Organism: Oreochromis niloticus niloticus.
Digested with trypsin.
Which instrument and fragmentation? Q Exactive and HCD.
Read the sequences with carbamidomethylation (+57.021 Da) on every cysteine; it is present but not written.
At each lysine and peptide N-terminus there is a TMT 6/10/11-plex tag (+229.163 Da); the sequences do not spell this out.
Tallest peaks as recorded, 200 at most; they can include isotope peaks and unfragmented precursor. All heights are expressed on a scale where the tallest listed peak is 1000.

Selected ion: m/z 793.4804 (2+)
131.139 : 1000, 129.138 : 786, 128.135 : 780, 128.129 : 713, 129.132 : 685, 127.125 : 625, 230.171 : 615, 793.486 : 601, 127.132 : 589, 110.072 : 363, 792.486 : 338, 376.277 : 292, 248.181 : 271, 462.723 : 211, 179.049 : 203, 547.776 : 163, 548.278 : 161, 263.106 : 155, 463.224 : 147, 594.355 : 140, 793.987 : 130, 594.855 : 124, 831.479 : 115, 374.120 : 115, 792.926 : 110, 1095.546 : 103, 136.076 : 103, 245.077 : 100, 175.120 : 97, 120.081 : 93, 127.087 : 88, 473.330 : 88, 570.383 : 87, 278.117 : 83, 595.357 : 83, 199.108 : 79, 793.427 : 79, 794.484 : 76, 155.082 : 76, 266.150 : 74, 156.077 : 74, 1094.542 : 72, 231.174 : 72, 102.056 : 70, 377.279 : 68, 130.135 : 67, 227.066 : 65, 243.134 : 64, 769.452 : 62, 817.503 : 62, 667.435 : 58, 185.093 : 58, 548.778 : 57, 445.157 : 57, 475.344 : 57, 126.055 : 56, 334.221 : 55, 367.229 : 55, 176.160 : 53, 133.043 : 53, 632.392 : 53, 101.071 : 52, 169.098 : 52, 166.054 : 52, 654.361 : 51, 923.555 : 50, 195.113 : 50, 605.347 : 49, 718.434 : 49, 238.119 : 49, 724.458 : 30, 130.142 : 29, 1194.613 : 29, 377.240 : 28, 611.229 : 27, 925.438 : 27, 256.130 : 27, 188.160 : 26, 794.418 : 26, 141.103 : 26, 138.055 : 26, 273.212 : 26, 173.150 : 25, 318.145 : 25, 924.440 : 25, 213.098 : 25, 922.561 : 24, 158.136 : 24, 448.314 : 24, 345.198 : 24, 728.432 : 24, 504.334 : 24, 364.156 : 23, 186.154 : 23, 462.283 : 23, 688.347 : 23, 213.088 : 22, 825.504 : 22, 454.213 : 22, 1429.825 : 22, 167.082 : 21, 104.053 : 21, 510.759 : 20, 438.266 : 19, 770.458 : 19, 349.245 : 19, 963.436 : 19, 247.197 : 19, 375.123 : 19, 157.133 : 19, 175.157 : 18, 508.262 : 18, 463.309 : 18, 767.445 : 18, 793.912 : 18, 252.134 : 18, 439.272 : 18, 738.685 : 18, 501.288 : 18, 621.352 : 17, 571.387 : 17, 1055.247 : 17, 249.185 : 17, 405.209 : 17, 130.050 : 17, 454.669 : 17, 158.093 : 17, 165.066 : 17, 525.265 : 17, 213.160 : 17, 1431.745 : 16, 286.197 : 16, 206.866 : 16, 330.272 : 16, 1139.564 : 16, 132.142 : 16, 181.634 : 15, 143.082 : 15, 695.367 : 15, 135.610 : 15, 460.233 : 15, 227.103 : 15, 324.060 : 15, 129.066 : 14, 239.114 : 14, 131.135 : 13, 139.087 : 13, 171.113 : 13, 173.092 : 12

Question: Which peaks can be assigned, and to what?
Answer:
m/z 101.071: Q immonium
m/z 102.056: E immonium
m/z 110.072: H immonium
m/z 120.081: F immonium
m/z 127.125: reporter
m/z 127.132: reporter
m/z 128.129: reporter
m/z 128.135: reporter
m/z 129.132: reporter
m/z 129.138: reporter
m/z 130.135: reporter
m/z 130.142: reporter
m/z 131.135: reporter
m/z 131.139: reporter
m/z 132.142: reporter isotope
m/z 230.171: tag ion
m/z 231.174: tag ion isotope
m/z 349.245: a1
m/z 376.277: y1
m/z 377.240: b1
m/z 377.279: y1 isotope
m/z 448.314: a2
m/z 504.334: y2
m/z 605.347: b3
m/z 632.392: y3
m/z 718.434: b4
m/z 769.452: y4
m/z 770.458: y4 isotope
m/z 817.503: b5

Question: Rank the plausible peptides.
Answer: FVELVHQQK
Match confidence: firm

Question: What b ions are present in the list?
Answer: b1, b3, b4 and b5.

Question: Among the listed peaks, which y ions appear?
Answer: y1, y2, y3 and y4.

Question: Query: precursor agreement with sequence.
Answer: The m/z should be 793.4770 in theory, so the error is +4.3 ppm.